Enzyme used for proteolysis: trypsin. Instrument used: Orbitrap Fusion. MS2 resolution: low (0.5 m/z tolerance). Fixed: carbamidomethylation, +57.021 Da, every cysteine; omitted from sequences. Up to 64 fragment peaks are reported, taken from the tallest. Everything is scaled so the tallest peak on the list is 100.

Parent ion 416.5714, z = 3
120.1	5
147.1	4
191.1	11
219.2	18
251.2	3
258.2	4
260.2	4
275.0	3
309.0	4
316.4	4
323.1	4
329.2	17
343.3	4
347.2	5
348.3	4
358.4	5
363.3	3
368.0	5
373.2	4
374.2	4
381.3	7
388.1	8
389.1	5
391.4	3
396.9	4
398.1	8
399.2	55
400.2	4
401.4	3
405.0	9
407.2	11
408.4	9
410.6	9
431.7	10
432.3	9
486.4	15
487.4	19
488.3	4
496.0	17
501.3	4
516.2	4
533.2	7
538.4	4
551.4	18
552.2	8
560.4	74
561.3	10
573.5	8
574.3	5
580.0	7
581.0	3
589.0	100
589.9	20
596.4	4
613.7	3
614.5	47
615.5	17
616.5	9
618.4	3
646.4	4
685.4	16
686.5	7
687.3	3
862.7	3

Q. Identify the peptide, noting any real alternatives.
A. AGEQFVDILKK, near certain, 99%

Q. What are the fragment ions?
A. 589.0 (y10++), 560.4 (y9++), 551.4 (b10++ or y9-H2O++), 496.0 (y8++), 431.7 (y7++), 410.6 (parent-H2O+++), 388.1 (y3), 533.2 (b5), 358.4 (y6++), 120.1 (immonium F), 147.1 (y1), 501.3 (y4), 862.7 (y7)

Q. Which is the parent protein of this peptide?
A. Fructose-bisphosphate aldolase (KP509_21G074600, A0A8T2SEK4), residues 128 to 138.

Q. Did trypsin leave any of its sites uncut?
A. missed=1; after K10.

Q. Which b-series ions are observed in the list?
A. b5.